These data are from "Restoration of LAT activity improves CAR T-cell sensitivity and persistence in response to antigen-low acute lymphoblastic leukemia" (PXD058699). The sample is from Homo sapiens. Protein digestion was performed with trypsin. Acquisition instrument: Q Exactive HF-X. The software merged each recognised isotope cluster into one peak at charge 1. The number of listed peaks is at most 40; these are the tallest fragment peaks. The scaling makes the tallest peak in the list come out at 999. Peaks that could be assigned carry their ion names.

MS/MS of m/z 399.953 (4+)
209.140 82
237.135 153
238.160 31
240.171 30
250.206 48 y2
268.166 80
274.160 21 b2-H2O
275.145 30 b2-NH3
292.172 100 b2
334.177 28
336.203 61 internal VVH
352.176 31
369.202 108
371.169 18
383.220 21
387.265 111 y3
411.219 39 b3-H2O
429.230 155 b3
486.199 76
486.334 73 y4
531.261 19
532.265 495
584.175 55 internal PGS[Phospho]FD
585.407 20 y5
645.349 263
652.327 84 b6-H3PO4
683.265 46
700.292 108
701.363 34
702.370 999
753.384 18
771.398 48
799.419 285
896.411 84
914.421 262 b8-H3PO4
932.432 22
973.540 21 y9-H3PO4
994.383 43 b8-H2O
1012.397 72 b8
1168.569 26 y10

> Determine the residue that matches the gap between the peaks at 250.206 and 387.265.
Gap of 137.059 observed, consistent with residue mass 137.059 for histidine (H).

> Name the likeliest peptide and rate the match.
ER[Label:13C(6)]HPGS[Phospho]FDVVHVK[Label:2H(4)]
Match confidence: very strong

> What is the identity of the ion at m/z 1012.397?
m/z 1012.397, ion b8, the first 8 residues (ERHPGSFD), charge 1+.

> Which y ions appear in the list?
y2, y3, y4, y5 and y10.

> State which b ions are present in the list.
b2, b3 and b8.

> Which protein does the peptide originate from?
Small ribosomal subunit protein eS4, X isoform (RPS4X, P62701), residues 199 to 211; it is shared, with other genes numbering 1.